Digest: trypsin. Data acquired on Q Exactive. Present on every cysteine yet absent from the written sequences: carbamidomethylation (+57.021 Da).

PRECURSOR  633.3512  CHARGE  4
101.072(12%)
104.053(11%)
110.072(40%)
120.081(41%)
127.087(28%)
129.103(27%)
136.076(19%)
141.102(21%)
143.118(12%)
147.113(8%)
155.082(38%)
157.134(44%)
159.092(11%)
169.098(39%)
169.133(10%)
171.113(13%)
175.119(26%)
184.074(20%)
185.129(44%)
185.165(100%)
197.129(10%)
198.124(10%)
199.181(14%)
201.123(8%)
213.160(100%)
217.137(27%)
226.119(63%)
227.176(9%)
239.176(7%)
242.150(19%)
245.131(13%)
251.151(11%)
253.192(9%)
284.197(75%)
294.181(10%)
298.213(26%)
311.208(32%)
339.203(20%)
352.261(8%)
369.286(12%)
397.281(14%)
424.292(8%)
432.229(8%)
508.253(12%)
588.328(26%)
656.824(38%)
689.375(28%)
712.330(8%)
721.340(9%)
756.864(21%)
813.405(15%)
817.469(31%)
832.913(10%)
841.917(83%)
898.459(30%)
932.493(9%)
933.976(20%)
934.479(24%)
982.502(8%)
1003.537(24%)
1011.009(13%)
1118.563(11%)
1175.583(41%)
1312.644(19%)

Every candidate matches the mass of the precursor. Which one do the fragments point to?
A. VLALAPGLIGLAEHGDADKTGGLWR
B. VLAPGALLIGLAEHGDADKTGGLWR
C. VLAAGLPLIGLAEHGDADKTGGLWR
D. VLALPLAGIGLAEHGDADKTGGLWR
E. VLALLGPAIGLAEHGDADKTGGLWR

E, namely VLALLGPAIGLAEHGDADKTGGLWR.

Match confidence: 99%
Assigned peaks:
175.119,y(1)
588.328,y(5)
689.375,y(6)
817.469,y(7)
932.493,y(8)
1003.537,y(9)
1118.563,y(10)
1175.583,y(11)
1312.644,y(12)
656.824,y(12)^2
721.340,y(13)^2
756.864,y(14)^2
813.405,y(15)^2
841.917,y(16)^2
898.459,y(17)^2
933.976,y(18)^2
982.502,y(19)^2
1011.009,y(20)^2
213.160,b(2)
284.197,b(3)
397.281,b(4)
832.913,y(16)-H2O^2
185.165,a(2)
369.286,a(4)
127.087,internal-GP-CO
141.102,internal-PA-CO
143.118,internal-LG-CO
155.082,internal-GP
157.134,internal-LA-CO
169.098,internal-PA
171.113,internal-LG
185.129,internal-LA
199.181,internal-LL-CO
226.119,internal-GPA
227.176,internal-LL
242.150,internal-AIG
298.213,internal-LAL
339.203,internal-LGPA
110.072,imm(H)
159.092,imm(W)
934.479,y(18)^2+i